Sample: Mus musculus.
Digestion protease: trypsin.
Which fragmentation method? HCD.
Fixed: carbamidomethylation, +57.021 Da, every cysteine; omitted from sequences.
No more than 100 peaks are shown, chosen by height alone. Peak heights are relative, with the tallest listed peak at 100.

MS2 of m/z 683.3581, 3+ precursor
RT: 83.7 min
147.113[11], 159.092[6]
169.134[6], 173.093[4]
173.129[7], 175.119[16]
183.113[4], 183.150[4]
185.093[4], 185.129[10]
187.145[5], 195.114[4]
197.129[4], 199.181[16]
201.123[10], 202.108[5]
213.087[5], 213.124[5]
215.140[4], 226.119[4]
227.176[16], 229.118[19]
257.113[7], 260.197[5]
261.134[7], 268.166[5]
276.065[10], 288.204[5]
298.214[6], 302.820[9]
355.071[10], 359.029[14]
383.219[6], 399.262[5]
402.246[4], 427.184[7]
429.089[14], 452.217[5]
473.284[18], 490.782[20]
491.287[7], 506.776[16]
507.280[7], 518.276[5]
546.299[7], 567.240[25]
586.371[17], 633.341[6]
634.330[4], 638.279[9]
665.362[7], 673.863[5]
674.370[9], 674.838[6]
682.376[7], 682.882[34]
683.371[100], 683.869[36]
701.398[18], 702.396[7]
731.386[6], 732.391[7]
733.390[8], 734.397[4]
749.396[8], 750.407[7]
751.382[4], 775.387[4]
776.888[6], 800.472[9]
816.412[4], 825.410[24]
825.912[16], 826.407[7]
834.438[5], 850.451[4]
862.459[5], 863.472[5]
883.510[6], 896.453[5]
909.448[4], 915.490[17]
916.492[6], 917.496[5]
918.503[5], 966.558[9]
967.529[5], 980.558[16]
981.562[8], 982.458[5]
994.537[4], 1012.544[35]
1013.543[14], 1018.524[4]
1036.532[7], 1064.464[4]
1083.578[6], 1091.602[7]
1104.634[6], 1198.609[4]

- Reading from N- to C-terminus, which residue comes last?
  Arginine, symbol R.

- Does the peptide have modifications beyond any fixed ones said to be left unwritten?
  Yes. To be listed: formylation on S12.

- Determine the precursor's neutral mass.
  2047.052 Da, i.e. (m/z − 1.00728) × 3.

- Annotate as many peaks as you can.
  y1 +R	175.119
y2 +I	288.204
y3 +N	402.246
y4 +A	473.284
y5 +I	586.371
y6 +D	701.398
y7 +V	800.472
y8 +S[Formyl]	915.490
y9 +P	1012.544
y9++	506.776
y10 +A	1083.578
y11 +D	1198.609
y14++ +PQE	776.888
y15++ +P	825.410
b2 +IL	227.176
b3 +A	298.214
b4 +T	399.262
b10	1036.532
y9-H2O	994.537
y15-H2O++	816.412
b10-H2O	1018.524
a2	199.181
internal-PS[Formyl]VD	427.184
internal-PPQE	452.217
internal-PPQED	567.240
internal-PPQEDA	638.279
y9++ iso1	507.280
y6 iso1	702.396
y15++ iso1	825.912
y15++ iso2	826.407
y8 iso1	916.492
y8 iso2	917.496
y8 iso3	918.503
y9 iso1	1013.543

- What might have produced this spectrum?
  ILATPPQEDAPS[Formyl]VDIANIR 90%

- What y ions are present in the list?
  y1, y2, y3, y4, y5, y6, y7, y8, y9, y10, y11, y14 and y15.